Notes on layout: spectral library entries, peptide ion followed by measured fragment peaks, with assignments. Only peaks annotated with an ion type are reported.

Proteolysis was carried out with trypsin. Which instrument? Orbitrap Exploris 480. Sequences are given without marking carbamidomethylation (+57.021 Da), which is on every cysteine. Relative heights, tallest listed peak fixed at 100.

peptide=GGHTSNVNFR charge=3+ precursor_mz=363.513
    110.071; 26 <immonium H>
    120.081; 10 <immonium F>
    158.092; 8 <y1-17>
    175.119; 34 <y1>
    234.099; 6 <b3-18>
    252.110; 15 <b3>
    305.161; 7 <y2-17>
    322.187; 41 <y2>
    353.158; 10 <b4>
    419.204; 37 <y3-17>
    422.178; 15 <b5-18>
    436.230; 100 <y3>
    440.188; 15 <b5>
    535.296; 10 <y4>
    536.221; 28 <b6-18>
    554.231; 24 <b6>
Assignment confidence: secure

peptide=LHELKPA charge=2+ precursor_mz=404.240
    110.071; 20 <immonium H>
    187.108; 61 <y2>
    223.155; 13 <a2>
    251.151; 38 <b2>
    315.202; 6 <y3>
    339.182; 4 <y6-17(2+)>
    359.714; 3 <b6(2+)>
    362.183; 5 <b3-18>
    380.193; 33 <b3>
    428.285; 3 <y4>
    493.277; 5 <b4>
    508.288; 7 <internal HELK>
    539.318; 6 <y5-18>
    557.328; 11 <y5>
    694.388; 100 <y6>
Assignment confidence: secure

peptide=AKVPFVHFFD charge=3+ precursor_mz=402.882
    110.071; 34 <immonium H>
    116.034; 9 <y1-18>
    120.081; 100 <immonium F>
    134.045; 36 <y1>
    197.129; 3 <internal VP>
    200.139; 24 <b2>
    237.135; 14 <internal VH>
    245.129; 3 <internal PF>
    257.140; 4 <internal HF-28>
    263.103; 4 <y2-18>
    281.197; 11 <b3-18>
    285.135; 12 <internal HF>
    299.208; 19 <b3>
    344.196; 3 <internal VPF>
    368.265; 9 <a4>
    384.203; 17 <internal FVH>
    396.260; 7 <b4>
    397.207; 3 <precursor-17(3+)>
    481.256; 14 <internal PFVH>
    515.335; 4 <a5>
    531.270; 3 <internal FVHF>
    543.329; 4 <b5>
    565.240; 3 <y4>
    628.324; 18 <internal PFVHF>
    642.397; 18 <b6>
    751.457; 10 <a7>
    775.392; 6 <internal PFVHFF>
    779.455; 36 <b7>
Assignment confidence: secure

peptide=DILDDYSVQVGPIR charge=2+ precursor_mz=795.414
    136.076; 11 <immonium Y>
    155.081; 9 <internal GP>
    175.119; 20 <y1>
    200.139; 5 <internal VQ-28>
    201.123; 65 <a2>
    228.135; 5 <internal VQ>
    229.119; 41 <b2>
    288.204; 5 <y2>
    342.202; 5 <b3>
    344.145; 15 <internal LDD>
    385.256; 8 <y3>
    425.250; 4 <y4-17>
    442.277; 42 <y4>
    457.229; 4 <b4>
    541.345; 21 <y5>
    669.404; 38 <y6>
    768.474; 28 <y7>
    855.504; 71 <y8>
    1018.568; 46 <y9>
    1116.569; 8 <y10-17>
    1133.596; 56 <y10>
    1231.596; 5 <y11-17>
    1248.622; 100 <y11>
    1361.707; 42 <y12>
Assignment confidence: secure

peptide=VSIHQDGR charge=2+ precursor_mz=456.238
    110.071; 100 <immonium H>
    112.087; 2 <immonium R-17>
    158.092; 3 <y1-17>
    159.112; 2 <a2>
    175.119; 16 <y1>
    187.108; 1 <b2>
    232.141; 10 <y2>
    347.168; 3 <y3>
    381.151; 1 <internal HQD>
    458.201; 1 <y4-17>
    475.225; 14 <y4>
    612.284; 50 <y5>
    725.370; 10 <y6>
    812.401; 19 <y7>
Assignment confidence: secure